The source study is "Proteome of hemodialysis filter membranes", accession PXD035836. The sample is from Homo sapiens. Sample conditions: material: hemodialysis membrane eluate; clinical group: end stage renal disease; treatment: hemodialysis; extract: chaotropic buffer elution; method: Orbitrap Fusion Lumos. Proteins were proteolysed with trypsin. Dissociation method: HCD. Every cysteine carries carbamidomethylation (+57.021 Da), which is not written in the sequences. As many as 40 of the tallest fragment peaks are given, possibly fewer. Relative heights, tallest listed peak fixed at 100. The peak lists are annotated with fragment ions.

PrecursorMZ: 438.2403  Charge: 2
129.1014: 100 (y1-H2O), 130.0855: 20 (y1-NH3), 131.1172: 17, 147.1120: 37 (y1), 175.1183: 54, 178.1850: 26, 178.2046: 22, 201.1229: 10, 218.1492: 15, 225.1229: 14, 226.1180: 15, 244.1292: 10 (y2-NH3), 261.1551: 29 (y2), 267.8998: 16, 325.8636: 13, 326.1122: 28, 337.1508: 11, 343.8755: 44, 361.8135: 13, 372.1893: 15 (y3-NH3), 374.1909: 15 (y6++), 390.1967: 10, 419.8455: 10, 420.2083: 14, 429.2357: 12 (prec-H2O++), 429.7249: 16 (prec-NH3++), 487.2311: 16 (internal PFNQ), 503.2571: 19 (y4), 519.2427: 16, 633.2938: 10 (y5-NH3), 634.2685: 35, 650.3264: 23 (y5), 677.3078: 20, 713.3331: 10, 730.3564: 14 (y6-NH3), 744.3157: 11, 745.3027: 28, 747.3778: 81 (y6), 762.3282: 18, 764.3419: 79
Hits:
1. KPFNQNK (0.99)
PTMs: none
Formula: C39H62N12O11
Calculated monoisotopic mass: 874.4661 Da
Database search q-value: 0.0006
Protein match: Receptor-type tyrosine-protein phosphatase C (PTPRC, P08575)
Neutral mass: 874.466 Da
Residues the ladder does not order: N4-Q5
Probably co-isolated: IQDEENK (2+, m/z 438.21): y3 390.1967, y4 519.2427, y5 634.2685, y6 762.3282